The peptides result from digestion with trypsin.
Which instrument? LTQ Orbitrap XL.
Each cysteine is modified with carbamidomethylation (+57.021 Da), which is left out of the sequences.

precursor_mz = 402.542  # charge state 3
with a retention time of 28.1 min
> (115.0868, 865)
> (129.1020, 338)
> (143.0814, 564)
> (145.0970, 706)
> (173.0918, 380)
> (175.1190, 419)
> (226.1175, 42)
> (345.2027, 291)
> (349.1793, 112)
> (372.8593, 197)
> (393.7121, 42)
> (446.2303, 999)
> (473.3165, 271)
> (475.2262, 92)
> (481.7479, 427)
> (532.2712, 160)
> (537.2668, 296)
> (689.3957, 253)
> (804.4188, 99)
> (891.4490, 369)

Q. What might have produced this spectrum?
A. AATASDSEAVKR
Estimated probability: 99%

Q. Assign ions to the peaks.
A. 115.09 [a2], 143.08 [b2], 145.10 [internal AT-CO], 173.09 [internal AT], 175.12 [y1], 226.12 [b3-H2O], 345.20 [y6++], 393.71 [y7-H2O++], 446.23 [y8++], 473.32 [y4], 481.75 [y9++], 532.27 [y10++], 689.40 [y6], 804.42 [y7], 891.45 [y8]

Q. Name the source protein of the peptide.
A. Ribonucleoside-diphosphate reductase subunit beta (nrdB, Q88NN0), residues 46 to 57.